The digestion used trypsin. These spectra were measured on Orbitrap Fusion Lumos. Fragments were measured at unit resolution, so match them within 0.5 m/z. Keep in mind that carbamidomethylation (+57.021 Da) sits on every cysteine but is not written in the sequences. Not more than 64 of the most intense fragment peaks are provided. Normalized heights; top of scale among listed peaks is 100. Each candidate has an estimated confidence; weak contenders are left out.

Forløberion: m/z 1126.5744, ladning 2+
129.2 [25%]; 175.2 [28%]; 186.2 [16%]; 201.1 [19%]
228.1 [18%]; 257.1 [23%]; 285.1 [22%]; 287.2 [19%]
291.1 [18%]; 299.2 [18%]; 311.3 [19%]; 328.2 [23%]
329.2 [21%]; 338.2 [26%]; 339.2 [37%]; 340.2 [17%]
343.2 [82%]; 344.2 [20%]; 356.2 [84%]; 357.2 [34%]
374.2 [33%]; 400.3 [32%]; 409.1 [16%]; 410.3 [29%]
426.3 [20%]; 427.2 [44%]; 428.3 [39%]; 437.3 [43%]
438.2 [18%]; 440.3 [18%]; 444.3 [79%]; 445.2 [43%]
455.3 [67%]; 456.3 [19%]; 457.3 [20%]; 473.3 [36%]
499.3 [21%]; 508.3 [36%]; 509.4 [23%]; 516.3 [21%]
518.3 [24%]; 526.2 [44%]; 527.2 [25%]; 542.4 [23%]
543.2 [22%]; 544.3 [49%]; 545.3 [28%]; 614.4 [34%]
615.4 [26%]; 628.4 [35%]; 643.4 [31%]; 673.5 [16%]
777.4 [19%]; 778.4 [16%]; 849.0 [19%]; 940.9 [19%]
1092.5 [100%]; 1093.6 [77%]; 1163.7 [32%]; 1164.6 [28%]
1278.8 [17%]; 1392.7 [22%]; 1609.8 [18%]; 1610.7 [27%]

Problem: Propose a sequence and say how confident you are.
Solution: STGGAVAVFANNAPAFYAVTPAR
Estimated confidence: 99%

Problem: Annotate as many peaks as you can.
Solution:
| m/z | ion |
|---|---|
| 175.2 | y1 |
| 228.1 | b3-H2O |
| 285.1 | b4-H2O |
| 343.2 | y3 |
| 356.2 | b5-H2O |
| 374.2 | b5 |
| 426.3 | y4-H2O |
| 444.3 | y4 |
| 455.3 | b6-H2O |
| 456.3 | b6-H2O isotope |
| 473.3 | b6 |
| 516.3 | a7 |
| 526.2 | b7-H2O |
| 544.3 | b7 |
| 614.4 | y6 |
| 643.4 | b8 |
| 777.4 | y7 |
| 1092.5 | y10 |
| 1093.6 | y10 isotope |
| 1163.7 | y11 |
| 1164.6 | y11 isotope |
| 1609.8 | y15 |